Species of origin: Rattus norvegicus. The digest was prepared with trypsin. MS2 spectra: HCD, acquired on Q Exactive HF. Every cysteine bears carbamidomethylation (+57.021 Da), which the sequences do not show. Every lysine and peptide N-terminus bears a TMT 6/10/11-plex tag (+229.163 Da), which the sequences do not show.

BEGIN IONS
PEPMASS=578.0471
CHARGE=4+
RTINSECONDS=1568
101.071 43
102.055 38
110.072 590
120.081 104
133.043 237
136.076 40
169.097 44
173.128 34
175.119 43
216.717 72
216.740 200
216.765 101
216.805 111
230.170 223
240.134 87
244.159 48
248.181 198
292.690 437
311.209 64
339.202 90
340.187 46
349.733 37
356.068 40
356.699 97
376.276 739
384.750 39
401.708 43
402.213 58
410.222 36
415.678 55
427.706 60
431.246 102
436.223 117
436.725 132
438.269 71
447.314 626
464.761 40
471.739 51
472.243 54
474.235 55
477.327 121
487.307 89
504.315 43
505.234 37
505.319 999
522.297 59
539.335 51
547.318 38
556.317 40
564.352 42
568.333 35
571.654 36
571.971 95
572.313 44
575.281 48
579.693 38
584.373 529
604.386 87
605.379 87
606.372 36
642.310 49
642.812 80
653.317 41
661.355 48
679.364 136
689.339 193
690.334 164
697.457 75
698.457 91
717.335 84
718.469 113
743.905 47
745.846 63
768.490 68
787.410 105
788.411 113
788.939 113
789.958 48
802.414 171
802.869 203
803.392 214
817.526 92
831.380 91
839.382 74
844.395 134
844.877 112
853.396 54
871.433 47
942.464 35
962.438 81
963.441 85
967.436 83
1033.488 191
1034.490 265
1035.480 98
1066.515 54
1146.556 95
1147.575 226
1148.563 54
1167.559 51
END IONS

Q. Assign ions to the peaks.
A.
376.276 y1 +K
505.319 y2 +E
604.386 y3 +V
431.246 b2 +NS
679.364 b4 +FT
839.382 b5 +C
967.436 b6 +Q
1066.515 b7 +V
1167.559 b8 +T
717.335 b10²⁺ +HE
745.846 b11²⁺ +G
802.869 b12²⁺ +N
853.396 b13²⁺ +T
487.307 y2-H2O
244.159 y2-H2O²⁺
661.355 b4-H2O
844.395 b13-H2O²⁺
844.877 b13-NH3²⁺
101.071 Q immonium
102.055 E immonium
110.072 H immonium
120.081 F immonium
133.043 C(cam) immonium
230.170 tag ion

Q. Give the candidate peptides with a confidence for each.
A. NSFTCQVTHEGNTVEK
Estimated probability: 0.99

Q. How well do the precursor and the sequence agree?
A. The calculated m/z equals 578.0454; accordingly, the error equals +3.0 ppm.

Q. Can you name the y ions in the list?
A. y1, y2 and y3.

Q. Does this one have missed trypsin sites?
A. Zero.